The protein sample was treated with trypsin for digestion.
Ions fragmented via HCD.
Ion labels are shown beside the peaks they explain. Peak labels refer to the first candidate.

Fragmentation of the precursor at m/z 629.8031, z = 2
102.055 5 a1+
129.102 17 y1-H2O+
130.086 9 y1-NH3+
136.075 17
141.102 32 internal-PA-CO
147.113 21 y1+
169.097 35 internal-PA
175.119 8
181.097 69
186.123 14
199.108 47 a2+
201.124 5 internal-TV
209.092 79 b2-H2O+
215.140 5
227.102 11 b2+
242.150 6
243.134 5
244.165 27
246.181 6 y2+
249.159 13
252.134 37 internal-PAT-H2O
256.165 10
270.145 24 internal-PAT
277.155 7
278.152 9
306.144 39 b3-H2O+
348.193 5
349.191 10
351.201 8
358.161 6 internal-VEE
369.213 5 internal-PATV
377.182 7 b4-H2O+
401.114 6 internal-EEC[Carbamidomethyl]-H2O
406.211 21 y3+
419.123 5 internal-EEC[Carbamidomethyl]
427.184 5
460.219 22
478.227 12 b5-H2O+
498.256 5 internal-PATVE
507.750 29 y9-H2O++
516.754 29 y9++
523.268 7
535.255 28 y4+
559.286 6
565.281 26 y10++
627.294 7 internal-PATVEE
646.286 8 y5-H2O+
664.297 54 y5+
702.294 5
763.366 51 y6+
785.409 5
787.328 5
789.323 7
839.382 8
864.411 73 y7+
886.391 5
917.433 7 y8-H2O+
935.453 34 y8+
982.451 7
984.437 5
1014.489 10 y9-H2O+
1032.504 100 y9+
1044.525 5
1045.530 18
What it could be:
1) EPPATVEEC[Carbamidomethyl]VK: 99%
Mods: carbamidomethylation on C9
Error: +0.4 ppm
Matched intensity: 73%
Precursor neutral mass: 1257.592 Da